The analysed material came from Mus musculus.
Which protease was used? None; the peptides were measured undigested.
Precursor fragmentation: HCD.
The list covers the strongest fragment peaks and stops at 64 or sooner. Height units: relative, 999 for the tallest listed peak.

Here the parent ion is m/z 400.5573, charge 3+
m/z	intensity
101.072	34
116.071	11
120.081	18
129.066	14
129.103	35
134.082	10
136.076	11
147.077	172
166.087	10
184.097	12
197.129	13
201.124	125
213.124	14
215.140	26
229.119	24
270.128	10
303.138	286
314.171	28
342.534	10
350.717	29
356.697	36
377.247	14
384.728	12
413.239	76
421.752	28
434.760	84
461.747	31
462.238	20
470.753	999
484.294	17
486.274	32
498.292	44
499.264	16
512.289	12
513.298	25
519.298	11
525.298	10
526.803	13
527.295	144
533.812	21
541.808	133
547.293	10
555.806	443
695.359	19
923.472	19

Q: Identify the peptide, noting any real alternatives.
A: DLQRVRGDLGA - 0.99

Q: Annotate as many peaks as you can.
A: immonium Q 101.072; y2-H2O 129.066; y2 147.077; a2 201.124; b2 229.119; b6^2 384.728; b7^2 413.239; b8-H2O^2 461.747; b8-NH3^2 462.238; b8^2 470.753; y9^2 486.274; b9^2 527.295; y10-H2O^2 533.812; b10-NH3^2 547.293; b10^2 555.806; b8-NH3 923.472

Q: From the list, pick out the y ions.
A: y2 and y9.

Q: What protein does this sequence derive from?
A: Pro-thyrotropin-releasing hormone (Trh, Q62361), residues 57 to 67.